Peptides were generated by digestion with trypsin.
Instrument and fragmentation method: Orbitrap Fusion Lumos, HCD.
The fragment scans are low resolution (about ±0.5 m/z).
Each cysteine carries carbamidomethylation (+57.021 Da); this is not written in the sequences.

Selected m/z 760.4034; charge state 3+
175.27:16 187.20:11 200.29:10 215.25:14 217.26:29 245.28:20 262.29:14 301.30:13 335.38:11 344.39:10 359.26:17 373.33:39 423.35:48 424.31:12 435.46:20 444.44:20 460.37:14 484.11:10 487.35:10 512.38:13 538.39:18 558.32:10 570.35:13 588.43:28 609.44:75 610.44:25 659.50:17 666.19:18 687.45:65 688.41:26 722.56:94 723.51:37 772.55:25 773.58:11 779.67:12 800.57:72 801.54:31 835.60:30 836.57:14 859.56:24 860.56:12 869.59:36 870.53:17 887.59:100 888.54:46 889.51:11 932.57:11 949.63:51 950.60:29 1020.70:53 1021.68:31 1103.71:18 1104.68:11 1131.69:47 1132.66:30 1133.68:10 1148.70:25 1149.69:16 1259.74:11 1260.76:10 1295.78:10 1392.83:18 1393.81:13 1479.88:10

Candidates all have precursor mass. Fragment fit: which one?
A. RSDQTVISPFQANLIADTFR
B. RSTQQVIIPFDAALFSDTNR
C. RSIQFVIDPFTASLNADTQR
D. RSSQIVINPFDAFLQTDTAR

RSDQTVISPFQANLIADTFR (A). Match counts for b and y ions: 24 for A, 4 for B, 3 for C and 1 for D.

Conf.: 99%
Matched peaks: y1 175.27, y3 423.35, y4 538.39, y5 609.44, y6 722.56, y7 835.60, y8 949.63, y9 1020.70, y10 1148.70, y11 1295.78, y12 1392.83, y13 1479.88, b3 359.26, b4 487.35, b5 588.43, b6 687.45, b6++ 344.39, b7 800.57, b8 887.59, b8++ 444.44, b10 1131.69, b11 1259.74, b12++ 666.19, b14++ 779.67, y8-NH3 932.57, b5-H2O 570.35, b8-H2O 869.59, a6 659.50, a7 772.55, a8 859.56, y3 13C 424.31, y5 13C 610.44, b6 13C 688.41, y6 13C 723.51, b7 13C 801.54, y7 13C 836.57, b8 13C 888.54, y8 13C 950.60, y9 13C 1021.68, b10 13C 1132.66, y10 13C 1149.69, b11 13C 1260.76, y12 13C 1393.81